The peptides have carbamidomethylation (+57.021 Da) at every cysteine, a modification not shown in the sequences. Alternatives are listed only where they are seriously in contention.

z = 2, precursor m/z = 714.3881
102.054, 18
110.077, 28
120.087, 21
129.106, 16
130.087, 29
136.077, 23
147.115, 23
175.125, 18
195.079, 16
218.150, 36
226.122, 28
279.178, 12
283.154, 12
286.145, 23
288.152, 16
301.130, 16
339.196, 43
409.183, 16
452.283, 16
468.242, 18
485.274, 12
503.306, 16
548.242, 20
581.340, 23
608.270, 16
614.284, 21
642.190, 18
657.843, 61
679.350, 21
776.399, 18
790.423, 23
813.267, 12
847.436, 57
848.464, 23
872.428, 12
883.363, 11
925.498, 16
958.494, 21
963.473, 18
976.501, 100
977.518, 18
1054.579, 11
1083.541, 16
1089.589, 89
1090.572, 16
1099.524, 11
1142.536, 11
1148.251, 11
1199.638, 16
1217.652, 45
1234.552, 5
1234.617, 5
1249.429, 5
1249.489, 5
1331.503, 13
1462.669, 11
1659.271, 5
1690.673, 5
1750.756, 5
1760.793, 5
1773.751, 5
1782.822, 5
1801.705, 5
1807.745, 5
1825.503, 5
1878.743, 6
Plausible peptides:
1. LPQLEGTSVEGVAK [0.99]
Formula: C62H106N16O22
Precursor error: -3.6 ppm
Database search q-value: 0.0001
Order taken from the database: T7-V9, E10-V12
Annotated peaks:
976.501 y10
1089.589 y11
657.843 y13^2
847.436 y9
1217.652 y12
339.196 b3
218.150 y2
130.087 y1-17
147.115 y1
581.340 b5
790.423 y8
958.494 y10-18
102.054 Imm-E
468.242 internal PQLE
452.283 b4
925.498 b9
1199.638 y12-18
485.274 y5-18

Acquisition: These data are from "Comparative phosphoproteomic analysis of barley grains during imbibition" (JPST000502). Sample details: organism: Hordeum vulgare; strain: Golden Promise; material: embryo; extract: phosphopeptide enrichment (HAMMOC, titania). Digestion of the proteins employed trypsin. The peptides were measured on TripleTOF 5600.